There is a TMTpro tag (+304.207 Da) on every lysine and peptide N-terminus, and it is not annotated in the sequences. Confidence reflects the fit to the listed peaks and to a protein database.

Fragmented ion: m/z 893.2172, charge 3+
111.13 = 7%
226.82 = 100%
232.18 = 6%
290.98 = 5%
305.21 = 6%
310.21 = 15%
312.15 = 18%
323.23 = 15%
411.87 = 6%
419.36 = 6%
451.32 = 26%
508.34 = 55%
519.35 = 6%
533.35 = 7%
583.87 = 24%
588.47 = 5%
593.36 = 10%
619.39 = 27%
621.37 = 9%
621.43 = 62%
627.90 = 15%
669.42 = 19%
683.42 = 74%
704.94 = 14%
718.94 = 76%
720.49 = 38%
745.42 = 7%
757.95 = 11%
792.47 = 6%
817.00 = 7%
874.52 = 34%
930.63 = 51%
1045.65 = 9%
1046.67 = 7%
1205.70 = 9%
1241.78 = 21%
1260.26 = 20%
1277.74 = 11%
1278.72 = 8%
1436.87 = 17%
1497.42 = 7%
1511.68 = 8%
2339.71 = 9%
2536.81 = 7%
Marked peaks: 451.32 y1, 508.34 y2, 621.43 y3, 720.49 y4, 930.63 y6, 1045.65 y7, 1241.78 y9, 533.35 b4^2, 583.87 b5^2, 619.39 b6^2, 683.42 b7^2, 1436.87 b8, 718.94 b8^2, 817.00 b10^2, 874.52 b11^2, 310.21 internal PIV, 312.15 internal PVD, 305.21 whole tag
Proposed sequence: SKQLTAQAPVDPIVLGK (99%)
Modifications: only the fixed ones
Calculated monoisotopic mass: 2676.6360 Da
Precursor error: -2.3 ppm
Bond coverage: 11 of 16
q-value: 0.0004
Precursor neutral mass: 2676.630 Da
Order taken from the database: S1-L4, P9-V10, P12-I13

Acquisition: The protease used was trypsin. Instrument used: Orbitrap Fusion Lumos.